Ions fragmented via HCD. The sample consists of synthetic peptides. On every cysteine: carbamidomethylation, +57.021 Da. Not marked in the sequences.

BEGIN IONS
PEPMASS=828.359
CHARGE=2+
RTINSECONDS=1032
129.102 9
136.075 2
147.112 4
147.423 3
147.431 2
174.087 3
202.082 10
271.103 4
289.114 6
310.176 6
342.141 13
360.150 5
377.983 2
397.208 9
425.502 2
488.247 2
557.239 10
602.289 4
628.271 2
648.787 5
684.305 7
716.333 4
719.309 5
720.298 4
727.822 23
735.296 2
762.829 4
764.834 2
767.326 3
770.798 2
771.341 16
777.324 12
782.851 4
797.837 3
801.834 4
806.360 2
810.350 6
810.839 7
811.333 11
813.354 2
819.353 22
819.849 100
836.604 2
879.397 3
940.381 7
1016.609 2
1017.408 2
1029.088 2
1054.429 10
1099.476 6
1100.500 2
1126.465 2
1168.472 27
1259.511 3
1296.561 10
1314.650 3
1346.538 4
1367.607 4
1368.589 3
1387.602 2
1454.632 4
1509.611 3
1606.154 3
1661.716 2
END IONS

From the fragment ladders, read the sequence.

Precursor m/z 828.359 at 2+ works out to 1654.703 Da neutral mass.

From the C-terminus, the y series, with water plus one proton (19.018) as its origin:
y1 147.112: +128.094 = K
y2 310.176: +163.064 = Y
y3 397.208: +87.032 = S
y4 557.239: +160.031 = C(+57.02)
y5 720.298: +163.059 = Y
y6 777.324: +57.026 = G
y7 940.381: +163.057 = Y
y8 1054.429: +114.048 = N
y9 1168.472: +114.043 = N
y10 1296.561: +128.089 = K
y11 1367.607: +71.046 = A
y12 1454.632: +87.025 = S
Spacing between the final y ion and MH+: 201.08 = a gap, perhaps N + S

b ions read from the N-terminal end; the starting point is a proton (1.007):
b2 202.082: +201.075 = a gap, perhaps N + S
b3 289.114: +87.032 = S
b4 360.150: +71.036 = A
b5 488.247: +128.097 = K
b6 602.289: +114.042 = N
b7 716.333: +114.044 = N
b8 879.397: +163.064 = Y
b10 1099.476: +220.079 = a gap, perhaps G + Y
b11 1259.511: +160.035 = C(+57.02)
b12 1346.538: +87.027 = S
b13 1509.611: +163.073 = Y
MH+ less water exceeds the last b ion by 128.09, corresponding to K

Partial sequence: (201.075 Da)SAKNNYGYCSYK.

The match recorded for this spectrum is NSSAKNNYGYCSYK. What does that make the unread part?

- NS: calculated 201.075, observed 201.075
Its calculated mass is 1654.705 Da, and the precursor gives 1654.703.

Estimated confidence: 99%
Marked peaks: 819.849 precursor-NH3 2+ | 1168.472 y9 | 727.822 y12 2+ | 819.353 precursor-H2O 2+ | 771.341 y13 2+ | 342.141 b4-H2O | 777.324 y6 | 1296.561 y10 | 202.082 b2 | 1054.429 y8 | 557.239 y4 | 129.102 y1-H2O | 397.208 y3 | 940.381 y7 | 684.305 y11 2+ | 1099.476 b10 | 310.176 y2 | 289.114 b3 | 719.309 y12-NH3 2+ | 648.787 y10 2+ | 360.150 b4 | 271.103 b3-H2O | 1454.632 y12 | 602.289 b6 | 1367.607 y11 | 716.333 b7 | 762.829 y13-NH3 2+ | 720.298 y5 | 147.112 y1 | 1346.538 b12 | 879.397 b8 | 1509.611 b13 | 1259.511 b11 | 174.087 a2 | 136.075 Y immonium | 488.247 b5